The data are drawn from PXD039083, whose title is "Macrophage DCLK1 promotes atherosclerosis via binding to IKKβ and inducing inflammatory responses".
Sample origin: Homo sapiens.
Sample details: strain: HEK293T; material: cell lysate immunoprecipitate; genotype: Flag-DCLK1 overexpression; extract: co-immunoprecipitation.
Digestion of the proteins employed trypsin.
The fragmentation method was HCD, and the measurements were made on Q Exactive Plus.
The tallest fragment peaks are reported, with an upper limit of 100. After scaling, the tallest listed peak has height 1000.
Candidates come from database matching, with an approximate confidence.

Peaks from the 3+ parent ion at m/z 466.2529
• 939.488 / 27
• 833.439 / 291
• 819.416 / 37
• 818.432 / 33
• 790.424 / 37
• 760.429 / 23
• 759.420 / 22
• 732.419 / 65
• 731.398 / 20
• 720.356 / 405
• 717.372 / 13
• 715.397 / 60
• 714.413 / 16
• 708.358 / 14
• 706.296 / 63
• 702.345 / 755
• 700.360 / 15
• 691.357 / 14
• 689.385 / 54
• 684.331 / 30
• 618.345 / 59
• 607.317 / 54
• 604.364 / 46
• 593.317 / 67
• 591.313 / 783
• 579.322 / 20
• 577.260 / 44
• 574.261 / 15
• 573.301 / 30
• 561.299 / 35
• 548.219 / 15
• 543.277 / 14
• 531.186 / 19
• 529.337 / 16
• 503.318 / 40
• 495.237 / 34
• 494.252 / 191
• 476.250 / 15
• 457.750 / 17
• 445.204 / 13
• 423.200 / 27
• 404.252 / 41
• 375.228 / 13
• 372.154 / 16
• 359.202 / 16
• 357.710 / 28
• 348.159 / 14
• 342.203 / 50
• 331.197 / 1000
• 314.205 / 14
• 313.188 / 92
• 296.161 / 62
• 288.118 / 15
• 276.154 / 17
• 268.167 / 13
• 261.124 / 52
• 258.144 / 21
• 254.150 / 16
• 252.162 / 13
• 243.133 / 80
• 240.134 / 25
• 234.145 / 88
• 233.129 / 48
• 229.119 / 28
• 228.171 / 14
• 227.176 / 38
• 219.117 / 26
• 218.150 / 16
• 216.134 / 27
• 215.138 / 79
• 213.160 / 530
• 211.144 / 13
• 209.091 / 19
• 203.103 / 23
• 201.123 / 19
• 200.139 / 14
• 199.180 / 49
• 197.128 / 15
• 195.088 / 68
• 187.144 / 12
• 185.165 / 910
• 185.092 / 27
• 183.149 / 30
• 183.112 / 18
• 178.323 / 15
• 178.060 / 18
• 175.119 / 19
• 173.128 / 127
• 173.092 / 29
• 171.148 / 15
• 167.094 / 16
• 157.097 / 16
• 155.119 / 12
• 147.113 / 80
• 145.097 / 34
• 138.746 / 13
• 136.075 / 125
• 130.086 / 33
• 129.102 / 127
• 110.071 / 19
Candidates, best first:
  GHLDALTADVKEK 90%
Modifications: none | Formula: C60H101N17O21 | Calculated monoisotopic mass: 1395.7358 Da | Explained intensity: 11% | Taxon: Homo sapiens | Neutral mass: 1395.737 Da | Order not shown by the fragments: G1-H2, L3-D4, A5-L6
Interpreted peaks: 129.102: y1-H2O, 147.113: y1, 195.088: b2, 593.317: y11-NH3²⁺, 618.345: y5, 689.385: y6, 607.317: b6, 404.252: y3, 503.318: y4, 790.424: y7, 561.299: b11²⁺, 130.086: y1-NH3, 423.200: b4, 258.144: y2-H2O, 579.322: a6, 110.071: immonium H, 276.154: y2, 167.094: a2, 708.358: b7, 252.162: y4²⁺